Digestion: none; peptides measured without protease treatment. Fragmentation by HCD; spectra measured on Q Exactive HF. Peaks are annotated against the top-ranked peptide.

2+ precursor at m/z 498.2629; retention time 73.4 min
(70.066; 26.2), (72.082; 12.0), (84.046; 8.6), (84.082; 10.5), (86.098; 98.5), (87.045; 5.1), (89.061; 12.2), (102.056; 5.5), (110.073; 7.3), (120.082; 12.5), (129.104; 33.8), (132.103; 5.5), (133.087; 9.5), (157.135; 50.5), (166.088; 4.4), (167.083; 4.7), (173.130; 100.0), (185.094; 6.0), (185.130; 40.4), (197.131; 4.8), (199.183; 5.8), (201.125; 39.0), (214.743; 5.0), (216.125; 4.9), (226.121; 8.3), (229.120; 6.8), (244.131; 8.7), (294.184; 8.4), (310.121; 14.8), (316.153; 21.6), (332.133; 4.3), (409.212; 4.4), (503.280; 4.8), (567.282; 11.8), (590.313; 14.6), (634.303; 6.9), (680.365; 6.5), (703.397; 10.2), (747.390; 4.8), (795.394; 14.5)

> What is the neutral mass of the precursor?
Neutral mass: 994.511 Da; formula: (m/z − 1.00728) × 2.

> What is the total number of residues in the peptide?
Length: 9 residues.

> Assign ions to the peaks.
166.088 -> y1 +F | 294.184 -> y2 +K | 409.212 -> y3 +D | 567.282 -> y5 +GT | 680.365 -> y6 +L | 795.394 -> y7 +D | 201.125 -> b2 +SL | 316.153 -> b3 +D | 173.130 -> a2 | 229.120 -> LD internal | 244.131 -> DK internal | 84.082 -> imm. K-NH3 | 86.098 -> imm. L/I | 120.082 -> imm. F

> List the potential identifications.
SLDLGTDKF
Estimated probability: 99%
Competing matches: none found

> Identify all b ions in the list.
b2 and b3.

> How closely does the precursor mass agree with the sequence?
Using the theoretical m/z of 498.2558, one obtains an error of +14.2 ppm.

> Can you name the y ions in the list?
y1, y2, y3, y5, y6 and y7.